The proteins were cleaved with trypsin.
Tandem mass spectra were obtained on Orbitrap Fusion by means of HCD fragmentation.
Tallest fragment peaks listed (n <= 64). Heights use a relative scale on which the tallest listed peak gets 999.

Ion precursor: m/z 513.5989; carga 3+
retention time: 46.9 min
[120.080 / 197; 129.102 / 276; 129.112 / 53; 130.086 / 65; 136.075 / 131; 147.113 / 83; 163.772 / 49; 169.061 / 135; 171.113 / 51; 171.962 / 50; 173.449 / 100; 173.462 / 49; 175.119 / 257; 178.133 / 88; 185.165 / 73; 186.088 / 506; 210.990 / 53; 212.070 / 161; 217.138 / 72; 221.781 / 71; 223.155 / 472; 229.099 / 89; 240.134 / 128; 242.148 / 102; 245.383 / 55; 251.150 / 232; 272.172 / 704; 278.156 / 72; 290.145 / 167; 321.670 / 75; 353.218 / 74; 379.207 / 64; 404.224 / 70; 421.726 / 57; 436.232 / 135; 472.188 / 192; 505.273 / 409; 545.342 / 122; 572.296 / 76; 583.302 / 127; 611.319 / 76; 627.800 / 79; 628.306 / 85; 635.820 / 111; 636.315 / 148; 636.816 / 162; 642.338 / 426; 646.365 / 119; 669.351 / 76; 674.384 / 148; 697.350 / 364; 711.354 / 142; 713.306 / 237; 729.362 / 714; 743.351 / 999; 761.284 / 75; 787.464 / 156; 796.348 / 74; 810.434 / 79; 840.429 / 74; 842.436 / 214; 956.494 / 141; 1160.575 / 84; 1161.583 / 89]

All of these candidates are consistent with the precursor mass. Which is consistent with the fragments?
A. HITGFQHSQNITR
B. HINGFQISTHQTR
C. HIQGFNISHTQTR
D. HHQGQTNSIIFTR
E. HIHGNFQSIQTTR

Selected: C, HIQGFNISHTQTR. b and y ion matches: 2 for A, 10 for B, 16 for C, 1 for D and 3 for E.

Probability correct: 99%
Peak assignments: immonium F at 120.080, y1 at 175.119, internal QG at 186.088, a2 at 223.155, internal IQ at 242.148, b2 at 251.150, y5^2 at 321.670, b3 at 379.207, y3 at 404.224, y7^2 at 421.726, b4 at 436.232, y4 at 505.273, b5 at 583.302, y11-H2O^2 at 635.820, y11-NH3^2 at 636.315, y11-NH3^2 iso1 at 636.816, y5 at 642.338, a6 at 669.351, b6 at 697.350, y6-H2O at 711.354, y6 at 729.362, b7 at 810.434, y7 at 842.436, y8 at 956.494, y10 at 1160.575, y10 iso1 at 1161.583